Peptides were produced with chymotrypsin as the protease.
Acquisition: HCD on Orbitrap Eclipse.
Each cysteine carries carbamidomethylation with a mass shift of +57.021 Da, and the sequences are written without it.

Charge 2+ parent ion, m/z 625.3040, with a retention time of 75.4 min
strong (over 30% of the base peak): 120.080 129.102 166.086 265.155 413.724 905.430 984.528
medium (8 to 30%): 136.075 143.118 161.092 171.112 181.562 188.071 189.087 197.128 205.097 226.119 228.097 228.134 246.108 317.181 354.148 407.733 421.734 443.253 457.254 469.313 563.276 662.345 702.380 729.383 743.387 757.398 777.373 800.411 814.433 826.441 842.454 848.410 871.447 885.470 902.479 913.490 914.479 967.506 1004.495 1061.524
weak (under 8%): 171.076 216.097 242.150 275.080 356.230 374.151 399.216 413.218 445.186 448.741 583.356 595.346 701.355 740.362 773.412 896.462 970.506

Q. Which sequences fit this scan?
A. TSGVGADVARMW
How sure: almost certain

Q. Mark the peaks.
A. 905.430 y8, 777.373 y6, 1061.524 y10, 228.097 b3-H2O, 662.345 y5, 848.410 y7, 246.108 b3, 563.276 y4, 1004.495 y9, 205.097 y1, 161.092 a2, 189.087 b2, 171.076 b2-H2O, 740.362 b9-H2O, 896.462 b10-H2O
Probable second peptide in the scan: INKINCVAAVF (2+), giving 166.086 y1, 228.134 b2, 265.155 y2, 356.230 b3, 469.313 b4, 583.356 b5, 743.387 b6, 842.454 b7, 913.490 b8, 984.528 b9